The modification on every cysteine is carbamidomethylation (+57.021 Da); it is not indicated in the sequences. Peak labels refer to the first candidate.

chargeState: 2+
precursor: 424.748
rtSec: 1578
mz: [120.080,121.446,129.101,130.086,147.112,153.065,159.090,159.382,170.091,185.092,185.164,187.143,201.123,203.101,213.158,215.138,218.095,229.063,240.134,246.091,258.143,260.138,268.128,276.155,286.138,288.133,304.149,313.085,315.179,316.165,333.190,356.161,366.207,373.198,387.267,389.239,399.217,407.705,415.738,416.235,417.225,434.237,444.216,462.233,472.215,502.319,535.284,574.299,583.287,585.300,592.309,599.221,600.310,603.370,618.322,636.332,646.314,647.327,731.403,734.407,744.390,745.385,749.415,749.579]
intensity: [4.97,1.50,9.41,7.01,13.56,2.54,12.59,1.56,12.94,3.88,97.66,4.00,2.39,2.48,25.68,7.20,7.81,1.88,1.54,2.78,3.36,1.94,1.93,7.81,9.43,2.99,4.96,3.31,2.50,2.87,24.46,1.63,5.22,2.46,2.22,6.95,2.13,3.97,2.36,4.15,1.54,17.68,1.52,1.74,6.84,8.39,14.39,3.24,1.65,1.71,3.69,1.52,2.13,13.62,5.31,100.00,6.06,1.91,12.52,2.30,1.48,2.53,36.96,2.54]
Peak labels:
  147.11 y1+
  333.19 y2+
  434.24 y3+
  535.28 y4+
  636.33 y5+
  749.42 y6+
  213.16 b2+
  129.10 y1-H2O+
  130.09 y1-NH3+
  315.18 y2-H2O+
  316.17 y2-NH3+
  618.32 y5-H2O+
  731.40 y6-H2O+
  366.21 y6-H2O++
  185.16 a2+
  415.74 p-H2O++
  416.24 p-NH3++
  185.09 internal-TT-H2O
  187.14 internal-LT-CO
  203.10 internal-TT
  215.14 internal-LT
  260.14 internal-TW-CO
  286.14 internal-TTT-H2O
  288.13 internal-TW
  304.15 internal-TTT
  159.09 W immonium
Possible identities:
  VLTTTWK	very strong
Modified residues: none; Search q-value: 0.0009; Source protein: Calponin homology domain-containing protein (ebp-2, Q9XXA2); Protein's organism: Caenorhabditis elegans; Order taken from the database: none

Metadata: This sample is of Caenorhabditis elegans origin. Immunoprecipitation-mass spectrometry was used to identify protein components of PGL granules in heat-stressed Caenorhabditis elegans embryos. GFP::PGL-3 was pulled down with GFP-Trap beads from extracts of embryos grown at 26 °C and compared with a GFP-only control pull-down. The protease used was trypsin. Fragment spectra were generated by HCD and measured on Orbitrap Exploris 480.